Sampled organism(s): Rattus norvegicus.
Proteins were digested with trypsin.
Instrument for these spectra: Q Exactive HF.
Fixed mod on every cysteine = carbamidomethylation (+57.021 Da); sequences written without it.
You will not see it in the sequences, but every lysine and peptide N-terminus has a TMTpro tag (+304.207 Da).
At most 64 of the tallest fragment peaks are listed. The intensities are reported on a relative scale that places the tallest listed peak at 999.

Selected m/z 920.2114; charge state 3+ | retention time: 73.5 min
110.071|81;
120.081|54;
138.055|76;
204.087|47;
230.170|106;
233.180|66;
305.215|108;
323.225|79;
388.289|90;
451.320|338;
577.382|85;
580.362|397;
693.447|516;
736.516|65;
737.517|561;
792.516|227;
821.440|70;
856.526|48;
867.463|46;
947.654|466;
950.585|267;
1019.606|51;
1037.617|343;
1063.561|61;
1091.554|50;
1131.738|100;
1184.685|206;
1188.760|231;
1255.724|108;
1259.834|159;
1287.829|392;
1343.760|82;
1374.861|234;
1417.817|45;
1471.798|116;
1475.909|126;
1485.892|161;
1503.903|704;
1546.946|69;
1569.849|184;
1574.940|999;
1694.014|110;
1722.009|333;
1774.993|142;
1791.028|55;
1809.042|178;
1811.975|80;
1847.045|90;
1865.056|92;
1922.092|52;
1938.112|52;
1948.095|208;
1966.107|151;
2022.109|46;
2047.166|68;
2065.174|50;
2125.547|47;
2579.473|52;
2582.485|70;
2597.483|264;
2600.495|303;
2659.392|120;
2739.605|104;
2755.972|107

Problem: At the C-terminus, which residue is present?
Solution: Lysine (K).

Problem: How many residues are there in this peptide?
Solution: 18 residues.

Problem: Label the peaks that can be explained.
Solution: 451.32 (y1 +K), 580.36 (y2 +E), 693.45 (y3 +I), 792.52 (y4 +V), 950.59 (y6 +GT), 1037.62 (y7 +S), 1184.69 (y8 +F), 1255.72 (y9 +A), 1471.80 (y11 +SE), 1811.98 (y15), 2022.11 (y17 +PL), 737.52 (b1 +K), 947.65 (b3 +PL), 1131.74 (b5 +PS), 1188.76 (b6 +G), 1287.83 (b7 +V), 1374.86 (b8 +S), 1503.90 (b9 +E), 1574.94 (b10 +A), 1722.01 (b11 +F), 1809.04 (b12 +S), 1019.61 (y7-H2O), 1485.89 (b9-H2O), 1791.03 (b12-H2O), 1259.83 (a7), 1475.91 (a9), 1546.95 (a10), 1694.01 (a11), 120.08 (Imm-F), 305.22 (intact tag)

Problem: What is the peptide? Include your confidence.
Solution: KPLPSGVSEAFSGTVIEK
ID confidence: very high, 99%

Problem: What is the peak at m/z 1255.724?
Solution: The signal at m/z 1255.724 corresponds to y9, namely the last 9 residues (AFSGTVIEK), charge 1+.

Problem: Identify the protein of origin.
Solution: URI1, prefoldin-like chaperone (Uri1, A0ABK0M3M5), residues 518 to 535.

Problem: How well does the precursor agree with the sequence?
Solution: theoretical_mz=920.2105; error=+0.9 ppm.